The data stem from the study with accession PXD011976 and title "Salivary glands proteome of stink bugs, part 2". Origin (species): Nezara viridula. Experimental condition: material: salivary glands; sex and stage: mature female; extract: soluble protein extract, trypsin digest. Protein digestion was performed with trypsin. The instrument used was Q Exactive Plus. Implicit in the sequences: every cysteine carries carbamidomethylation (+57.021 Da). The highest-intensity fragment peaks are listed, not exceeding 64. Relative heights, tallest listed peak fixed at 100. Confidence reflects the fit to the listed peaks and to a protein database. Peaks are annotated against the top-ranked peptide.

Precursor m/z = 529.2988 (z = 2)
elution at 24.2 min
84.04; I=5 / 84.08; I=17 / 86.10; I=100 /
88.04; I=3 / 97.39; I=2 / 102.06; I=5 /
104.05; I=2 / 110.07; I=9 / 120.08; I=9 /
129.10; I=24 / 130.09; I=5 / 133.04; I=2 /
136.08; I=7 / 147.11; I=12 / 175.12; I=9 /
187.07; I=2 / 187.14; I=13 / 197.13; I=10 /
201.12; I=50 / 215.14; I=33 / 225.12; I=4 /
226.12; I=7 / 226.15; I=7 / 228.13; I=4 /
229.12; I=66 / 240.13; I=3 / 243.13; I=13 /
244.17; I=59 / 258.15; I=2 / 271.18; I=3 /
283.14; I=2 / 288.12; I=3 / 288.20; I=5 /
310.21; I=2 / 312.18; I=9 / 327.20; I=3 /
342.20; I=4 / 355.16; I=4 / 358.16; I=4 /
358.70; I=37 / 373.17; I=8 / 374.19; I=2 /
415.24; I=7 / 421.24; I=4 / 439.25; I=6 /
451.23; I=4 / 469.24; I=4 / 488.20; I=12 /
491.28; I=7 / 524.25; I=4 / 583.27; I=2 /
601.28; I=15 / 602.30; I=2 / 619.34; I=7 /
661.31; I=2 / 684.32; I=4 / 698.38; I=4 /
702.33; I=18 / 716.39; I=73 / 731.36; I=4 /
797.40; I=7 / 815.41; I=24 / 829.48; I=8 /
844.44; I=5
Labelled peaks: 147.11 -> y1 +K, 491.28 -> y5, 619.34 -> y6 +Q, 716.39 -> y7 +P, 358.70 -> y7++, 829.48 -> y8 +L, 415.24 -> y8++, 229.12 -> b2 +DL, 342.20 -> b3 +L, 439.25 -> b4 +P, 129.10 -> y1-H2O, 130.09 -> y1-NH3, 698.38 -> y7-H2O, 421.24 -> b4-H2O, 88.04 -> a1, 201.12 -> a2, 226.12 -> int PQ, 283.14 -> int PQG, 469.24 -> int PQGSV, 84.04 -> imm Q-NH3, 84.08 -> imm K-NH3, 86.10 -> imm L/I
Call: DLLPQGSVTK, confident, 99%
Formula: C46H80N12O16
Bond coverage: 5 of 9
Taxon: Nezara viridula
Order taken from the database: D1-L2, G6-T9